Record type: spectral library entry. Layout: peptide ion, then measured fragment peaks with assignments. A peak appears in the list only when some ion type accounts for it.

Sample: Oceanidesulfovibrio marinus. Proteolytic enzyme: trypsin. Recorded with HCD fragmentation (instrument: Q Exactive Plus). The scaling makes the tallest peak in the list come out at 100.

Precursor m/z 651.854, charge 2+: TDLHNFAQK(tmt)
110.071 100 imm. H
217.081 12 b2
230.170 38 intact tag
365.192 12 LHN internal
376.274 51 y1
439.229 31 a4
467.223 31 b4
478.760 12 y6-NH3++
487.273 51 y6++
504.333 38 y2
543.816 20 y7++
575.370 71 y3
581.268 24 b5
643.341 21 parent-NH3++
722.438 61 y4
728.335 7 b6
819.455 12 y5-NH3
836.482 84 y5
ID confidence: firm, 99%

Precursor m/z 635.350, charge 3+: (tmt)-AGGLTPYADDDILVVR
136.075 83 imm. Y
175.119 49 y1
230.170 33 intact tag
415.249 22 b3
486.339 24 y4
500.338 21 a4
528.334 56 b4
599.423 27 y5
611.370 42 b5-H2O
629.381 100 b5
714.449 20 y6
829.477 22 y7
944.504 36 y8
1015.540 44 y9
ID confidence: firm, 99%

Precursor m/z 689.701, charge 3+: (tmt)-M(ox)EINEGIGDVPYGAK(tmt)
230.170 37 intact tag
233.128 29 PY-CO internal
261.123 13 PY internal
343.160 7 GIGD internal
376.275 51 y1
382.728 51 y5++
447.312 10 y2
504.333 55 y3
619.330 14 b3
667.396 26 y4
764.449 100 y5
862.414 12 b5
919.437 40 b6
1140.573 14 b9-CH4SO
1204.567 20 b9
1303.642 7 b10
ID confidence: firm, 99%